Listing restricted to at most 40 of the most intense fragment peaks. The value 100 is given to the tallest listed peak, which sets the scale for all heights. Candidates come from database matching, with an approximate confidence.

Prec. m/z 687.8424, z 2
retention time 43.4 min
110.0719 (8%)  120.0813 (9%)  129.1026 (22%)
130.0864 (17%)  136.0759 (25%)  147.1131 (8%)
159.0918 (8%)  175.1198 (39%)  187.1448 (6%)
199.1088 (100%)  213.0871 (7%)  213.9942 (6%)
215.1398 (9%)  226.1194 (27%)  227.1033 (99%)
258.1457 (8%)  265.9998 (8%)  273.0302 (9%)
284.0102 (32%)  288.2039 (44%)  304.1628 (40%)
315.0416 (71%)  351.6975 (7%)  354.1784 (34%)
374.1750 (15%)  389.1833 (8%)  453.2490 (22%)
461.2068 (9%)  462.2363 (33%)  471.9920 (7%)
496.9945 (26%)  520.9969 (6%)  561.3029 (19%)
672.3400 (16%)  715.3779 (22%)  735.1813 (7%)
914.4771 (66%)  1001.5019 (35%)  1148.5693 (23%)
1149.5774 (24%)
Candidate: PEFSPQQVWEK (prob. 99%)
Calculated mass: 1373.6616 Da
Mass error: +6.3 ppm
Share of listed intensity explained: 60%
Cleavages seen: 6 of 10
Protein match: Malonate--CoA ligase ACSF3, mitochondrial (ACSF3, Q4G176)
Location: 268-278
Species: Homo sapiens
Residues whose order the peaks leave open: P1-E2, P5-Q7, W9-E10
What each peak is: a2 (199.1088), b2 (227.1033), y7 (914.4771), y8 (1001.5019), internal-PQQ (354.1784), y3 (462.2363), internal-PQ (226.1194), y9 13C (1149.5774), y9 (1148.5693), internal-PQQV (453.2490), y1-H2O (129.1026), y4 (561.3029), y1-NH3 (130.0864), y5-NH3 (672.3400), b3 (374.1750), imm F (120.0813), b4 (461.2068), y1 (147.1131), y2-H2O (258.1457), imm W (159.0918)

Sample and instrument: Material from Homo sapiens was analysed. Fragmentation type: HCD.